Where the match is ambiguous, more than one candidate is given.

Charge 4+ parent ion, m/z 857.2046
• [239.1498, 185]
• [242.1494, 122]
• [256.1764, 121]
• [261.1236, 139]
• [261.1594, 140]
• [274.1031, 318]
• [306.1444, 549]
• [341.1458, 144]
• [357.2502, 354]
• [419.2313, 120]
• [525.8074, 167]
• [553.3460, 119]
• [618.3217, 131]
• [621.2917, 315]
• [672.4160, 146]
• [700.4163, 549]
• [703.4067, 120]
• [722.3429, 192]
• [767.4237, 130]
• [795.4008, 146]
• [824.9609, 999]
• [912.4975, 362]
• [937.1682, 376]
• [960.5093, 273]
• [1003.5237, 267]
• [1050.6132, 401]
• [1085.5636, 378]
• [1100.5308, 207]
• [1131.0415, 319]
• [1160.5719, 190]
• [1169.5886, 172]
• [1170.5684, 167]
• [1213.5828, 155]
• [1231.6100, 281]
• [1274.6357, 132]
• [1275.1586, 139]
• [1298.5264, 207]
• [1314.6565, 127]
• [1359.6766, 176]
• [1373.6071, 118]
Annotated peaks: 703.41 y_6; 1050.61 y_9; 525.81 y_9(2+); 824.96 y_14(2+); 960.51 y_16(2+); 306.14 b_3; 419.23 b_4; 618.32 b_6; 256.18 y_2-H2O; 767.42 y_13-H2O(2+)
Best hit: SAFLQAFLGNSLGEARDPPEKFPLHTINTVR
Confidence in the match: 0.60
Runners-up: something else 0.40
Observed mass: 3424.789 Da

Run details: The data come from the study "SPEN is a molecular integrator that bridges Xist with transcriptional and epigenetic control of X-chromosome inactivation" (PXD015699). Organism(s): Mus musculus. The sample: material: nuclear extract; extract: GFP-trap immunoprecipitate. Enzyme used for proteolysis: trypsin. Acquisition details: instrument Q Exactive HF-X, fragmentation HCD.